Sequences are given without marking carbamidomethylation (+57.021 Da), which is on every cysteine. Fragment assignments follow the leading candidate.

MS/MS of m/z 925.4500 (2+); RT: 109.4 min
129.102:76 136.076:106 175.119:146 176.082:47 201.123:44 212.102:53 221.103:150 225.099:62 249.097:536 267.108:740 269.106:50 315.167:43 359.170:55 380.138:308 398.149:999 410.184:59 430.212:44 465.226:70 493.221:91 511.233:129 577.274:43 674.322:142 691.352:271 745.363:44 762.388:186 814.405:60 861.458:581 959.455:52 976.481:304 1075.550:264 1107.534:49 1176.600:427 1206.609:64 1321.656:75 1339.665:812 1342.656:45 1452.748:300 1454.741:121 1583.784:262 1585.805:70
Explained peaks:
ion	m/z
y1 +R	175.119
y6	691.352
y7 +A	762.388
y8 +V	861.458
y9 +D	976.481
y10 +V	1075.550
y11 +T	1176.600
y12 +Y	1339.665
y13 +I	1452.748
y14 +M	1583.784
b2 +EH	267.108
b3 +M	398.149
b4 +I	511.233
y5-17	577.274
y6-17	674.322
y7-17	745.363
y9-17	959.455
y12-18	1321.656
b2-18	249.097
b3-18	380.138
b4-18	493.221
internal TV	201.123
internal PN	212.102
internal HM	269.106
internal PNF	359.170
internal APNF	430.212
immonium Y	136.076
Likeliest peptide: EHMIYTVDVAPNFASR
Reliability: very strong
Molecular formula: C82H124N22O25S
Theoretical neutral mass: 1848.8829 Da
Precursor mass error: +1.4 ppm
Bond coverage: 10 of 15
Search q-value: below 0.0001

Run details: Sample from Schistosoma mansoni. Digestion of the proteins employed trypsin.